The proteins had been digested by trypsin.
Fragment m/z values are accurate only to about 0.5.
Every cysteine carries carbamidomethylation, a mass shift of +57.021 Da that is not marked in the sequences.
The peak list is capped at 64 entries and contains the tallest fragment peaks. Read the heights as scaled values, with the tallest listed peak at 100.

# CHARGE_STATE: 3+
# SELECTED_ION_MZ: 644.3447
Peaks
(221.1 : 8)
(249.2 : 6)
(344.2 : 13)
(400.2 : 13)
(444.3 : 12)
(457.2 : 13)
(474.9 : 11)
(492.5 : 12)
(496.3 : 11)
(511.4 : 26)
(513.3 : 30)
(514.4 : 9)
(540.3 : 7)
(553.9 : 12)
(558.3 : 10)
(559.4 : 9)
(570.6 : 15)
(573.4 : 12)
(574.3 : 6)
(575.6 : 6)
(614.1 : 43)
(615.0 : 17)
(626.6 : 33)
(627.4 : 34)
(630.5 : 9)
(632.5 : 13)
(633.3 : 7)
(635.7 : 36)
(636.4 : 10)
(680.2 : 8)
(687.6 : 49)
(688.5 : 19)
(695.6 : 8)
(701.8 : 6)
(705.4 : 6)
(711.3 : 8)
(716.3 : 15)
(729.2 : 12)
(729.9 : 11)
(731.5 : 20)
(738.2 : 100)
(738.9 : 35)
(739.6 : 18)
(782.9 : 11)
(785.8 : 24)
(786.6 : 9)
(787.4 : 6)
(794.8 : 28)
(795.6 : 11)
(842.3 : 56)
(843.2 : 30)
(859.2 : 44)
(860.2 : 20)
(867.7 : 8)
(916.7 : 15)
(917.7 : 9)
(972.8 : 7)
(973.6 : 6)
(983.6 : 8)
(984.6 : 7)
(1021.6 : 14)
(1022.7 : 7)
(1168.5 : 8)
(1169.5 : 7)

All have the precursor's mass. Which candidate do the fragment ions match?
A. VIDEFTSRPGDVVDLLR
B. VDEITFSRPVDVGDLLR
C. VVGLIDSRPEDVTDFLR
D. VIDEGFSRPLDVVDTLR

Option B. How many b and y ions match? 11 for A, 18 for B, 1 for C and 7 for D.

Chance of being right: 99%
Annotation:
573.4 → y5
983.6 → y9
570.6 → y10++
614.1 → y11++
687.6 → y12++
738.2 → y13++
794.8 → y14++
859.2 → y15++
916.7 → y16++
344.2 → b3
457.2 → b4
558.3 → b5
705.4 → b6
474.9 → b8++
630.5 → b11++
680.2 → b12++
540.3 → b5-H2O
492.5 → y9++ or y13+++
984.6 → y9 isotope